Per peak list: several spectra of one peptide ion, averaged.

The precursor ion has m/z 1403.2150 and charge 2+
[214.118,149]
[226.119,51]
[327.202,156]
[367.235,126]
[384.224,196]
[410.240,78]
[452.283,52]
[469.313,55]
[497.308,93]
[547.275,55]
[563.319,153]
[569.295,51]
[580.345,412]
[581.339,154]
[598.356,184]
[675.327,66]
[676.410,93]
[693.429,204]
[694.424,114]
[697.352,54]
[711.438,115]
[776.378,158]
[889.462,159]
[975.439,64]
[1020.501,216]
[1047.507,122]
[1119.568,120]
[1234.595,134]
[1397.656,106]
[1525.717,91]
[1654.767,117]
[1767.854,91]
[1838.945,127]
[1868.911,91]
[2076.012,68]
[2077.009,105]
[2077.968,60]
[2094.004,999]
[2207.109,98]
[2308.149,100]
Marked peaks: 580.345 -> b6-H2O+, 1020.501 -> y9+, 693.429 -> b7-H2O+, 384.224 -> b4+, 598.356 -> b6+, 889.462 -> y8+, 776.378 -> y7+, 327.202 -> b3+, 581.339 -> b6-H2O+ isotope, 214.118 -> b2+, 1234.595 -> y11+, 1119.568 -> y10+, 1654.767 -> y14+, 711.438 -> b7+, 694.424 -> b7-H2O+ isotope, 1397.656 -> y12+, 497.308 -> b5+, 1525.717 -> y13+, 1868.911 -> y16+, 1767.854 -> y15+, 675.327 -> y6+, 2077.968 -> y18-NH3+, 469.313 -> a5+, 547.275 -> y5+
Putative IDs:
1. NVLGLTLPQ[Deamidated]TLEQYDVMLTQDDAVK: 98%
Backbone bonds with an ion: 18 of 24
From protein: Dihydroxy-acid dehydratase (ilvD, P05791)
Protein's organism: Escherichia coli
Residues the ladder does not order: N1-V2, P8-Q9, D21-K25

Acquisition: The sample was taken from Escherichia coli. The technique used to fragment the peptides was HCD.